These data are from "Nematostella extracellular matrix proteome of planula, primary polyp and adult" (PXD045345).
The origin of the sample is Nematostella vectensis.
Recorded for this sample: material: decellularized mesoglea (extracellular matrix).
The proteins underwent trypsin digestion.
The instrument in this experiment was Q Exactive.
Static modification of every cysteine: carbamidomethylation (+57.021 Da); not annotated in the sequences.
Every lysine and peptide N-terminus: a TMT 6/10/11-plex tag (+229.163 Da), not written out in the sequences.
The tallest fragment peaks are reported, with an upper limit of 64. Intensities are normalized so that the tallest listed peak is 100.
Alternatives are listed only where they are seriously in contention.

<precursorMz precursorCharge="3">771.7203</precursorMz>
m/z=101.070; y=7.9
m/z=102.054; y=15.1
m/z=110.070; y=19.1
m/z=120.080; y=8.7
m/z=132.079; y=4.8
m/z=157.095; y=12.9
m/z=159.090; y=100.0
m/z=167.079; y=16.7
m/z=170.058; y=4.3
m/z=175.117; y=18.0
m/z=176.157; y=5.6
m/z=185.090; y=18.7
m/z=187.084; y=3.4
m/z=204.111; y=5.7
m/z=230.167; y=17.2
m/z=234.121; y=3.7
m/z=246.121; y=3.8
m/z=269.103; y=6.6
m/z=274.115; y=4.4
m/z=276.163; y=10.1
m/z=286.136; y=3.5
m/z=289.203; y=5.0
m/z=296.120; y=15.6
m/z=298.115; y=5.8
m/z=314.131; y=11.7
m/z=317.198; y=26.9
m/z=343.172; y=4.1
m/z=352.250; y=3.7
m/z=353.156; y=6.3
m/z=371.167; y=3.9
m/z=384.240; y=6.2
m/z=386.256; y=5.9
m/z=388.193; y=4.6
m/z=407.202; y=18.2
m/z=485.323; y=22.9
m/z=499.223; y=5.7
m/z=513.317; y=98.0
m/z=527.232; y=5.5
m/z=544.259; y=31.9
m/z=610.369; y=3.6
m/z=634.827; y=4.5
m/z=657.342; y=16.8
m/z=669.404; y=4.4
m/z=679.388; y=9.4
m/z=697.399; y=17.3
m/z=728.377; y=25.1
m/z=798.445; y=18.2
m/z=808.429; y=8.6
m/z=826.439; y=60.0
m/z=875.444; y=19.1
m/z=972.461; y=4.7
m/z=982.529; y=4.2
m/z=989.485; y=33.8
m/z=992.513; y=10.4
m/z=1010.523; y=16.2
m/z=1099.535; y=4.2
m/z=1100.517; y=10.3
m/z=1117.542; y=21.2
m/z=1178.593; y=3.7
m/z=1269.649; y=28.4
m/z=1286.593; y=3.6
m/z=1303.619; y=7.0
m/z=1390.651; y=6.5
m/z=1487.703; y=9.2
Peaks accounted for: 101.070 -> immonium Q | 102.054 -> immonium E | 110.070 -> immonium H | 120.080 -> immonium F | 157.095 -> internal PS-28 | 159.090 -> immonium W | 167.079 -> internal PS-18 | 175.117 -> y_1 | 185.090 -> internal PS | 230.167 -> intact tag | 246.121 -> internal SW-28 | 269.103 -> internal HM | 274.115 -> internal SW | 276.163 -> y_2 | 289.203 -> a_1 | 296.120 -> internal PSE-18 | 314.131 -> internal PSE | 317.198 -> b_1 | 353.156 -> internal PSW-18 | 371.167 -> internal PSW | 386.256 -> a_2 | 407.202 -> y_3 | 485.323 -> a_3 | 499.223 -> internal PSWQ | 513.317 -> b_3 | 527.232 -> y_4-17 | 544.259 -> y_4 | 610.369 -> b_4 | 657.342 -> y_5 | 669.404 -> a_5 | 679.388 -> b_5-18 | 697.399 -> b_5 | 728.377 -> y_6 | 798.445 -> a_6 | 808.429 -> b_6-18 | 826.439 -> b_6 | 875.444 -> y_7 | 972.461 -> y_8-17 | 982.529 -> a_8 | 989.485 -> y_8 | 992.513 -> b_8-18 | 1010.523 -> b_8 | 1099.535 -> y_9-18 | 1100.517 -> y_9-17 | 1117.542 -> y_9 | 1178.593 -> b_9-18 | 1286.593 -> y_10-17 | 1303.619 -> y_10 | 1390.651 -> y_11 | 1487.703 -> y_12
Leading candidate: SPVPSEPSWQNFALHMTR [99%]
PTMs: only the fixed ones
Formula: C101[13C]4H158N27[15N]O29S
Monoisotopic mass: 2312.1575 Da
Stretches of unproven order: P2-V3